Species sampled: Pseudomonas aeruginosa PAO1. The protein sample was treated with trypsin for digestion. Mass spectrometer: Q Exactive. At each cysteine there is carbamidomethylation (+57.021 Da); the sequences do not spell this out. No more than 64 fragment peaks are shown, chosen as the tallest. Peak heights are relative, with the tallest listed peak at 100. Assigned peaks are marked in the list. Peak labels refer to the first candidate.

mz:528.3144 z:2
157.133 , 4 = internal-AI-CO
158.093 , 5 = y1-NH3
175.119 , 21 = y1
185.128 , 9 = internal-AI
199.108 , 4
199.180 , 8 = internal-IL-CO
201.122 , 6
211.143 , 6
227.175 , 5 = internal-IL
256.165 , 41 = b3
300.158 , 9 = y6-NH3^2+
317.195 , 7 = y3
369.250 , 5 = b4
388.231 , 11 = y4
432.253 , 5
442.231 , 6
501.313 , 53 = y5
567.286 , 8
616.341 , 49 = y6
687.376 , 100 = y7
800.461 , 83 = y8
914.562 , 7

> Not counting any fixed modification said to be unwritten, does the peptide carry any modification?
Nope.

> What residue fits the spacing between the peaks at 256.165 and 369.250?
The gap is 113.085, which matches leucine or isoleucine (L/I), residue mass 113.084.

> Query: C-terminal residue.
Arginine, i.e. R.

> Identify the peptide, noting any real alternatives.
AAILADIAAAR (0.99)